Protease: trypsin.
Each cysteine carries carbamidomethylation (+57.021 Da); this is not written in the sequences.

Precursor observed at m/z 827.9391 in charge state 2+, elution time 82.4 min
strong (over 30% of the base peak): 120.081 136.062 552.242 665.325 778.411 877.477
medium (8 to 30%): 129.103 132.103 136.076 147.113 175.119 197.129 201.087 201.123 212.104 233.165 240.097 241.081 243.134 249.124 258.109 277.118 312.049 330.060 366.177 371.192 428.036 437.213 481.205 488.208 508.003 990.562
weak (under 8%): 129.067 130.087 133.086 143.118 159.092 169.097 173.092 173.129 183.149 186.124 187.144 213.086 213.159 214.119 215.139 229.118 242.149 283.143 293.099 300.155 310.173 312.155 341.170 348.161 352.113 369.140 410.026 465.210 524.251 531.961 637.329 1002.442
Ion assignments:
y1+: 132.103
b2+: 229.118
b3+: 366.177
b4+: 481.205
b5+: 552.242
b6+: 665.325
b7+: 778.411
b8+: 877.477
b9+: 990.562
y2-H2O+: 243.134
y3-H2O+: 371.192
a2+: 201.123
a6+: 637.329
internal LV: 213.159
internal EQ-H2O: 240.097
internal FE-CO: 249.124
internal EQ: 258.109
internal FE: 277.118
internal DAI: 300.155
internal LHDA: 437.213
F immonium: 120.081
Peptide candidates:
1. DLHDAILVLFEQEL (99%)
Modified residues: none
Calculated mass: 1653.8614 Da
Matched intensity: 55%
Neutral mass: 1653.864 Da
Residues whose order the peaks leave open: D1-L2, F10-E13